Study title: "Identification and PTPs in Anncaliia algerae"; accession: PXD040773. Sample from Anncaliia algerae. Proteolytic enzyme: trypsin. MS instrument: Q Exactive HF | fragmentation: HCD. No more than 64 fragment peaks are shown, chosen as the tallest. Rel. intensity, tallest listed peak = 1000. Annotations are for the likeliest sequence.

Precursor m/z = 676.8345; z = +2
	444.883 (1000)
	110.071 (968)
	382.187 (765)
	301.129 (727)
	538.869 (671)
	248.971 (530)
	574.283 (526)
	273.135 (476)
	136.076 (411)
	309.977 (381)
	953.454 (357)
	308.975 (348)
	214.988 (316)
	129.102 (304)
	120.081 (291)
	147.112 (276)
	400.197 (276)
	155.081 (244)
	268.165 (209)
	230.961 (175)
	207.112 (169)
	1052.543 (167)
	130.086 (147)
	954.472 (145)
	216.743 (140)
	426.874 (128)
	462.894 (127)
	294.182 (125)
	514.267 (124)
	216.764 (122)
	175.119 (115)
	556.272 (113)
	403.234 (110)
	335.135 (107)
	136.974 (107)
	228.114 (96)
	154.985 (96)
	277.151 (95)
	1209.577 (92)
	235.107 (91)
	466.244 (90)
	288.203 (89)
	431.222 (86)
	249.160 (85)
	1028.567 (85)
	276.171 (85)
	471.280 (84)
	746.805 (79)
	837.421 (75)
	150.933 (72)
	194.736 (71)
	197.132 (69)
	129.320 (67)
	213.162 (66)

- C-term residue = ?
  The residue is lysine (K).

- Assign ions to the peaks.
  y1	147.112
y2	294.182
y4	514.267
y8	953.454
y9	1052.543
b2	301.129
b3	400.197
y1-H2O	129.102
y1-NH3	130.086
y2-H2O	276.171
y2-NH3	277.151
b3-H2O	382.187
a2	273.135
NGY internal	335.135
immonium H	110.071
immonium F	120.081
immonium Y	136.076

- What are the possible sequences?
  {"HYVPDINGYFK": "99%"}